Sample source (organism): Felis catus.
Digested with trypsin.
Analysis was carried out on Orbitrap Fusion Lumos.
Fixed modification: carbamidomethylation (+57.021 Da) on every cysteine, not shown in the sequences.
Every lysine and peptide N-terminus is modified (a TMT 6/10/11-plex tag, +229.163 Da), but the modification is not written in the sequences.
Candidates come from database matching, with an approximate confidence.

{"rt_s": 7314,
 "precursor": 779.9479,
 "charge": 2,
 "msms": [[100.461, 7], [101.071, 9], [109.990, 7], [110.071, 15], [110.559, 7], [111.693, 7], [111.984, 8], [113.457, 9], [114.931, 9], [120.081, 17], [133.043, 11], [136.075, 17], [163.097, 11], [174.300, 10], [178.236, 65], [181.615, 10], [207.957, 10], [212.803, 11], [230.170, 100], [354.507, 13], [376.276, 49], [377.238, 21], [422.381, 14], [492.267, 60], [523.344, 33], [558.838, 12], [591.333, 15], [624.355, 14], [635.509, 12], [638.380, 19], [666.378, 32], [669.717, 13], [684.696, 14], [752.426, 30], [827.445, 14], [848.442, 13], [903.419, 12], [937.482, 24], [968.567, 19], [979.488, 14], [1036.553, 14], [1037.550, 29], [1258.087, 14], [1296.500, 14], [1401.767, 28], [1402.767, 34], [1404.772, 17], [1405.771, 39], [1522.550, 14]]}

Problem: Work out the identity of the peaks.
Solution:
376.276,y1 +K
523.344,y2 +F
968.567,y7
377.238,b1 +F
492.267,b2 +D
591.333,b3 +V
937.482,b7
1036.553,b8 +V
848.442,b6-H2O
120.081,Imm-F
230.170,cleaved tag

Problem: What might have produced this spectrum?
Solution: FDVSSTAVFK - 0.99

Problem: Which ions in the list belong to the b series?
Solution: b1, b2, b3, b7 and b8.

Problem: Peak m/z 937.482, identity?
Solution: What appears at m/z 937.482 is b7, namely the first 7 residues (FDVSSTA), charge 1+.

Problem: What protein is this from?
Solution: PH domain-containing protein (NIBAN2, A0ABI7ZUD5), residues 456 to 465.